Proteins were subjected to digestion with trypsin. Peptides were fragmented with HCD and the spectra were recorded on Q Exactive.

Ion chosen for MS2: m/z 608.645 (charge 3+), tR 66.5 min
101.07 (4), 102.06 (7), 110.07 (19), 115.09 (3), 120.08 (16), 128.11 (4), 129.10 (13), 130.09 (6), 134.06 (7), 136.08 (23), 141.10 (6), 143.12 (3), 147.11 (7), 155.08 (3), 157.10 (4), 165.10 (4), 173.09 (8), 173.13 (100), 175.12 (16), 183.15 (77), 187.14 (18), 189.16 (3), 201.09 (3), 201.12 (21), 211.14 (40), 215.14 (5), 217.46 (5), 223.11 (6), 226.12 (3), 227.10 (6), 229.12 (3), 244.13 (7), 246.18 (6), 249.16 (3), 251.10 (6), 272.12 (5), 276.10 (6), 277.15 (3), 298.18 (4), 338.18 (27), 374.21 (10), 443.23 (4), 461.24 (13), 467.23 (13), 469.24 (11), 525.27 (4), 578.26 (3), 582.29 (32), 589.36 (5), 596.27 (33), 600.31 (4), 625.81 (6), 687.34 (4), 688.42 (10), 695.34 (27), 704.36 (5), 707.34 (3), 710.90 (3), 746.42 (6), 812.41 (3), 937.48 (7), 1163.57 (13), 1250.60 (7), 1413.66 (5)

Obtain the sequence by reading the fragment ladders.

Precursor (3+) at m/z 608.645: neutral mass 1822.913 Da.

Series: y; read from: C-terminus; start: water plus a proton (19.018):
y1 175.12: +156.10 = R
y2 338.18: +163.06 = Y
y3 467.23: +129.05 = E
y4 596.27: +129.04 = E
y5 695.34: +99.07 = V
y? 937.48: +242.14 = a mass that would fit E + L/I, or K + N
y? 1163.57: +226.09 = a mass that would fit E + P
y? 1250.60: +87.03 = S
y? 1413.66: +163.06 = Y
From the end of the y ladder to the whole peptide (MH+): 410.26 = a stretch that the mass alone does not identify

We read the b series from the N-terminus, starting from a proton (1.007):
b2 201.12: +200.11 = a mass that would fit L/I + S, or T + V
b3 298.18: +97.06 = P

The complement of y 1413.66 lies 113.09 from b 298.18: L/I

Combined: [gap 200.11]PLYS[gap 226.09][gap 242.14]VEEYR. These steps give only the mass of each gap. Any L could be I.

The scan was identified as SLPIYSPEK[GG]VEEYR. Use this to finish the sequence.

200.11: SL, 200.116 by calculation
226.09: PE, 226.095 by calculation
242.14: K[GG], 242.138 by calculation
Its calculated mass is 1822.910 Da, and the precursor gives 1822.913.

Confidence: 0.99
Fragment matches:
102.06,Imm-E
136.08,Imm-Y
173.13,a2
175.12,y1
183.15,int LP-28
201.12,b2
211.14,int LP
223.11,int YS-28
227.10,int PE
229.12,int VE
249.16,int IY-28
251.10,int YS
277.15,int IY
298.18,b3
338.18,y2
374.21,int PIY
461.24,int PIYS
467.23,y3
469.24,y6^2
578.26,y4-18
582.29,y8^2
596.27,y4
625.81,y9^2
687.34,int PIYSPE
695.34,y5
707.34,y10^2
812.41,y12^2
937.48,y6
1163.57,y8
1250.60,y9
1413.66,y10